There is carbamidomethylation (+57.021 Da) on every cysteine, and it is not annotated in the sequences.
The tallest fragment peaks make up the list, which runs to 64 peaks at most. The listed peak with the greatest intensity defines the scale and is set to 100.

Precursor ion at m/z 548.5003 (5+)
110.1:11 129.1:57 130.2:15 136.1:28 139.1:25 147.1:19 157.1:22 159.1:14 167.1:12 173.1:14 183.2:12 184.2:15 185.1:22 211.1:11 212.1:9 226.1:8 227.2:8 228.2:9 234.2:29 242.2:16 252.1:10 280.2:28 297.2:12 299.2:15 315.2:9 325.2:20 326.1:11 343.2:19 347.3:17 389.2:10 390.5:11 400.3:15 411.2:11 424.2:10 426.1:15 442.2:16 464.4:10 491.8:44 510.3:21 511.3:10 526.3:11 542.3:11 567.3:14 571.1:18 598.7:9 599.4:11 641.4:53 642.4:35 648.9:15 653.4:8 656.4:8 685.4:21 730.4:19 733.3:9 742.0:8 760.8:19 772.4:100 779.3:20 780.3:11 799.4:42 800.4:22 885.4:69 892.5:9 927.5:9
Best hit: TGTTVPESIHSFIGDGLVKPEALNKK
Chance of being right: 0.90
Modified residues: none
Chemical formula: C122H200N32O39
Explained intensity: 26%
Precursor neutral mass: 2737.465 Da
Peak annotations:
* 147.1 = y1
* 389.2 = y3
* 799.4 = y7
* 927.5 = y8
* 464.4 = y8(2+)
* 159.1 = b2
* 772.4 = b15(2+)
* 129.1 = y1-H2O
* 242.2 = b3-H2O
* 442.2 = b5-H2O
* 656.4 = y12(2+) or y18(3+)
* 110.1 = immonium H

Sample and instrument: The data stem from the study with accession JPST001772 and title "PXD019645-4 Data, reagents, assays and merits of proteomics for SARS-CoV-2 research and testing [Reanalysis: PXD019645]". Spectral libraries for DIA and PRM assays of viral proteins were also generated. enzyme=trypsin. The peptides were measured on Orbitrap Fusion Lumos. Fragment masses are of low resolution, good to about 0.5 m/z.